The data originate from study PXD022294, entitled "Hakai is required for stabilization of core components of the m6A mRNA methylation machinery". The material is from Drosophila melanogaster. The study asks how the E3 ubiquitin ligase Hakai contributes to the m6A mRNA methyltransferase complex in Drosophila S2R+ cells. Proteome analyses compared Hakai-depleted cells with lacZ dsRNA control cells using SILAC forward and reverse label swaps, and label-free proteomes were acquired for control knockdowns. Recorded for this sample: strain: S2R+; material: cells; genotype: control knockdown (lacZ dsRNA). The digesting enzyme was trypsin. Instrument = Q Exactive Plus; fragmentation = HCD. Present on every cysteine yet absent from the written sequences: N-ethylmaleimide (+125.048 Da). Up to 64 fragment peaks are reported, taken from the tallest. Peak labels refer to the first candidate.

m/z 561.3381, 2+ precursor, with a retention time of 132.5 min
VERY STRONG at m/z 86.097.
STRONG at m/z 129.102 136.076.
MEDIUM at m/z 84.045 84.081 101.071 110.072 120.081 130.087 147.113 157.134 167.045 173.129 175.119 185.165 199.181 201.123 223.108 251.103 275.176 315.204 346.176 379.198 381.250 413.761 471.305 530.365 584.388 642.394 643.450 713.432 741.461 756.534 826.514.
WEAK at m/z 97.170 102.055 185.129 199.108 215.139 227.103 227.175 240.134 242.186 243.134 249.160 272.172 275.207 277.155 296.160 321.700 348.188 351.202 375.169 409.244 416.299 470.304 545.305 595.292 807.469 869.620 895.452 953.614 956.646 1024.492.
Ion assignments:
| m/z | ion |
|---|---|
| 147.11 | y1 |
| 315.20 | y3 |
| 471.31 | y4 |
| 584.39 | y5 |
| 713.43 | y6 |
| 826.51 | y7 |
| 413.76 | y7 2+ |
| 470.30 | y8 2+ |
| 296.16 | b3 |
| 409.24 | b4 |
| 807.47 | b7 |
| 129.10 | y1-H2O |
| 130.09 | y1-NH3 |
| 201.12 | y2-NH3 |
| 84.05 | a1 |
| 381.25 | a4 |
| 84.08 | immonium K-NH3 |
| 86.10 | immonium L/I |
| 101.07 | immonium Q |
| 102.06 | immonium E |
Candidate peptides:
1. [Gln->pyro-Glu]-QALLELRPAK (confident)
Precursor mass error: +1.1 ppm
Explained intensity: 48%
Cleavages seen: 7 of 9
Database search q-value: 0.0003
Neutral mass: 1120.662 Da
Probable second peptide in the scan: YSLLLAAIKK, charge 2, m/z 560.36; its peaks: b2 251.10, y2 275.21, y5 530.37, y6 643.45, y7 756.53, y8 869.62, y9 956.65